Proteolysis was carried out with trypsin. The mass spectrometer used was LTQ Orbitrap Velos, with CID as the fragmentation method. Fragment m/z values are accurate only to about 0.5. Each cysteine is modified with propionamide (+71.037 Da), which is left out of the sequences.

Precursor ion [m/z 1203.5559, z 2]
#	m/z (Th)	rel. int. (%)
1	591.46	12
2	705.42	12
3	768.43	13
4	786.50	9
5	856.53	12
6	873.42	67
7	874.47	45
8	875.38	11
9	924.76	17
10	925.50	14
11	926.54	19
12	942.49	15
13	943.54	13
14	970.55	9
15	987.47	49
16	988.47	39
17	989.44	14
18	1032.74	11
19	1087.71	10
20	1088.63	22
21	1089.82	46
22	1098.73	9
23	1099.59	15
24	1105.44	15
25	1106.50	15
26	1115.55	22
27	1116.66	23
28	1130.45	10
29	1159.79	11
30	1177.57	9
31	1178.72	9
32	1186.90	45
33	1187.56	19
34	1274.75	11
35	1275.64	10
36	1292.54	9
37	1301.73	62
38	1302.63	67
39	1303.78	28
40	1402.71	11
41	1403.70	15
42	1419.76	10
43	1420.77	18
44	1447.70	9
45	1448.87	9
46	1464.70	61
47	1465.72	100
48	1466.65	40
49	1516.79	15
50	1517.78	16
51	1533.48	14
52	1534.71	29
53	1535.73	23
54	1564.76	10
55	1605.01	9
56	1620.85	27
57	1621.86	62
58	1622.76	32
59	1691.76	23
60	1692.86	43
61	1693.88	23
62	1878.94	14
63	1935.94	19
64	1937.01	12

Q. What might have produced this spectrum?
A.
  TQNQGWAGVYWQNPANNWGSK [0.99]

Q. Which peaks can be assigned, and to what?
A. y5 591.46 | y6 +N 705.42 | y8 +PA 873.42 | y9 +N 987.47 | y10 +Q 1115.55 | y11 +W 1301.73 | y12 +Y 1464.70 | y14 +GV 1620.85 | y15 +A 1691.76 | b7 786.50 | b9 +GV 942.49 | b10 +Y 1105.44 | b12 +WQ 1419.76 | y9-NH3 970.55 | y12-NH3 1447.70 | b7-H2O 768.43 | b9-NH3 925.50 | b12-NH3 1402.71 | y8 M+1 874.47 | y9 M+1 988.47 | y12-NH3 M+1 1448.87

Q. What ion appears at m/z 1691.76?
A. m/z 1691.76 is y15: the last 15 residues (AGVYWQNPANNWGSK), charge 1+.

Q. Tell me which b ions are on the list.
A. b7, b9, b10 and b12.

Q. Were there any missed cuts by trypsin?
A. No, none.

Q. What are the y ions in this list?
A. y5, y6, y8, y9, y10, y11, y12, y14 and y15.